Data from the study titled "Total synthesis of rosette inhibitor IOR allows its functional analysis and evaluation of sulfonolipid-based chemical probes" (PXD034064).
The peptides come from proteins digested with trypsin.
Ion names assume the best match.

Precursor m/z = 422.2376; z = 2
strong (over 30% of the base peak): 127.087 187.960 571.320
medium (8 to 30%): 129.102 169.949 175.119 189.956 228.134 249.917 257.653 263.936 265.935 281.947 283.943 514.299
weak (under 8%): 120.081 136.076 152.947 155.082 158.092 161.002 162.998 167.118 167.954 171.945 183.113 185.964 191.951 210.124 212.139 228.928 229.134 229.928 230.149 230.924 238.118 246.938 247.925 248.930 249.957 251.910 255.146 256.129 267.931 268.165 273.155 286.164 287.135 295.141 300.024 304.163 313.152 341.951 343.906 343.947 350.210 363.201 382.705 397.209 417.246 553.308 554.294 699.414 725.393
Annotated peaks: 158.09 is y1-NH3, 175.12 is y1, 255.15 is b2-H2O, 256.13 is b2-NH3, 257.65 is y4++, 268.17 is int. GPL, 273.16 is b2, 286.16 is y5++, 287.14 is y2-NH3, 304.16 is y2, 313.15 is b3-NH3, 363.20 is y6-NH3++, 397.21 is int. GPLE, 417.25 is y3, 514.30 is y4, 553.31 is y5-H2O, 554.29 is y5-NH3, 571.32 is y5, 725.39 is y6-NH3
Candidate: TK[Carbamyl]GPLER
P(correct): 45%
Other possibilities: [Carbamyl]-TKGPLER - 45%
The doubt is over which residue is modified.
Observed mass: 842.461 Da